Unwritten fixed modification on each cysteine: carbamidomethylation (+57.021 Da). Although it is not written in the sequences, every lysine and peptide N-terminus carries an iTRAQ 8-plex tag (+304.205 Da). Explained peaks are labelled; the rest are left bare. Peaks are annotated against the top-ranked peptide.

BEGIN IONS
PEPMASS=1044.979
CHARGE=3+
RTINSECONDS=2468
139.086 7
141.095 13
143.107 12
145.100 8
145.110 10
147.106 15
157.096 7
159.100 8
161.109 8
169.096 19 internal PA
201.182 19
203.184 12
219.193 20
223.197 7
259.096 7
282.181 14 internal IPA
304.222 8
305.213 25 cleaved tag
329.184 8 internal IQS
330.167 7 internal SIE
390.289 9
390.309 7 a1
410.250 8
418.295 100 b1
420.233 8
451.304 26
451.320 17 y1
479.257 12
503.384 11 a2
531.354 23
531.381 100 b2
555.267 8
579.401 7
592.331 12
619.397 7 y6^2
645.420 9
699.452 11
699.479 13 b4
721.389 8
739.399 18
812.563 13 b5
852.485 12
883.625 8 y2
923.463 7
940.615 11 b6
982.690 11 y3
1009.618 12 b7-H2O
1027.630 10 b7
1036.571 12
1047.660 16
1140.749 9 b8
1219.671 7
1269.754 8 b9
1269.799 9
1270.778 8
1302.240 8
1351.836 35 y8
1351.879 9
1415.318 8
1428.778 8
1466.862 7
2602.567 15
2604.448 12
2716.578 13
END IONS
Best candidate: LIPAIQSIEIVEGNGGPGTVKK
Est. probability: 99%
Modifications: only the fixed ones; Chemical formula: C120[13C]21H242N35[15N]3O40; Calculated monoisotopic mass: 3131.8686 Da; Intensity explained: 49%; Backbone bonds with an ion: 13 of 21; Order not shown by the fragments: P3-A4, I10-N14, P17-T19

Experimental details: The sample originates from Arachis hypogaea. Sample details: run type: fraction series; material: shell; extract: high-pH reversed-phase peptide fraction; itraq channels: mixed treatment conditions. Cleaved with trypsin. The mass spectrometer used for acquisition was TripleTOF 5600.